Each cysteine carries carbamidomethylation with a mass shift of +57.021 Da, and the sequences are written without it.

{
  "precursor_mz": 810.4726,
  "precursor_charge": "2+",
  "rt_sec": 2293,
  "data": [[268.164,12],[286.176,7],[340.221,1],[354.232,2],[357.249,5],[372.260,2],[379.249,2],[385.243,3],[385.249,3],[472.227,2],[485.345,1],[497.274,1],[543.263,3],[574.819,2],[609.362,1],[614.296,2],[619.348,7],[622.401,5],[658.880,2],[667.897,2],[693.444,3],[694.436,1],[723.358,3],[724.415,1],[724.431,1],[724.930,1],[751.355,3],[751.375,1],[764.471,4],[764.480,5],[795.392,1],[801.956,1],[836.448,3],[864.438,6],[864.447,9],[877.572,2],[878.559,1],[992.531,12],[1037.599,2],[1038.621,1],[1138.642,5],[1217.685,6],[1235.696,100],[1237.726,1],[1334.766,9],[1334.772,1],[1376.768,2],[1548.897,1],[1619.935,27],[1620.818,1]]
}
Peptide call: ATLVPTCLAAHLKPK (confidence 99%)
PTMs: only the fixed ones
Molecular formula: C73H126N20O19S
Monoisotopic mass: 1618.9229 Da
Precursor error: +4.8 ppm
Explained intensity: 76%
Neutral mass: 1618.931 Da
Order taken from the database: P14-K15
Peak labels:
y3: 372.260
y4: 485.345
y5: 622.401
y6: 693.444
y7: 764.480
y8: 877.572
y9: 1037.599
y10: 1138.642
y11: 1235.696
y12: 1334.766
y12^2: 667.897
y13^2: 724.431
y14: 1548.897
b3: 286.176
b4: 385.243
b13: 1376.768
y11-H2O: 1217.685
y12-H2O^2: 658.880
b3-H2O: 268.164
a4: 357.249
precursor-NH3^2: 801.956
precursor: 1619.935
int. HLK: 379.249
int. PTCL: 472.227
int. PTCLA: 543.263
int. PTCLAA: 614.296
y13^2+i: 724.930

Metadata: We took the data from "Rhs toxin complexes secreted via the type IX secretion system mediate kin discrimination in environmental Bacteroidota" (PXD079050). The sample derives from Chryseobacterium nematophagum. Recorded for this sample: material: culture supernatant (secreted proteins); time: overnight culture; extract: TCA precipitation. The proteins underwent trypsin digestion. Recorded on timsTOF HT.